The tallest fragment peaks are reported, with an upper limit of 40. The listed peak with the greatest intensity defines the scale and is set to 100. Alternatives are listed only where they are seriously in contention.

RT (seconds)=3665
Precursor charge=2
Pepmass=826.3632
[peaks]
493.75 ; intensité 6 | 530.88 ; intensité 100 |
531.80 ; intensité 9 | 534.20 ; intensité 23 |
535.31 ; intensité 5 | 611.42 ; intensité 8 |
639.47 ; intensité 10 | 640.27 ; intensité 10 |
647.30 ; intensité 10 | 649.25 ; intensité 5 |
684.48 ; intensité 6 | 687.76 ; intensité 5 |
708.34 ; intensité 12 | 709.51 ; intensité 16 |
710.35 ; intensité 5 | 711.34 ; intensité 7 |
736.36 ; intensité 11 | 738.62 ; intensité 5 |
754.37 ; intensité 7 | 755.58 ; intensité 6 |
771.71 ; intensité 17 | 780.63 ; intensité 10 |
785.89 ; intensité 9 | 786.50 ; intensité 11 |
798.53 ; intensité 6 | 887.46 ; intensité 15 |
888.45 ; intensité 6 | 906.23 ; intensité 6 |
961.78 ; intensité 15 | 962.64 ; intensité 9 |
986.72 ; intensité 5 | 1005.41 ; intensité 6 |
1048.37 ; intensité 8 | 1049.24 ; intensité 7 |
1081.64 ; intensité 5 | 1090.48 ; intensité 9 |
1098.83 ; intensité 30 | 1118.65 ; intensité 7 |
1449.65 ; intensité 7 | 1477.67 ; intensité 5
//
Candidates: {"(fo)-C(cam)C(cam)QDGVTRLPMMR": "40%"}
Observed mass: 1650.712 Da
Identified fragments:
534.20 → y4
647.30 → y5
530.88 → y9++
649.25 → b5
1005.41 → b8
1118.65 → b9
1477.67 → b12
786.50 → y6-NH3
887.46 → y7-NH3
1090.48 → a9
1449.65 → a12
535.31 → y4 isotope
888.45 → y7-NH3 isotope

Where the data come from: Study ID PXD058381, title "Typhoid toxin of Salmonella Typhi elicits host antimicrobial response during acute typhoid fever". The sample analysed here came from Homo sapiens. The sample: material: blood plasma, immunodepleted of 14 abundant proteins. Digest: trypsin. For these measurements the instrument was LTQ Orbitrap Elite and fragmentation was done by CID. The fragment scans are low resolution (about ±0.5 m/z).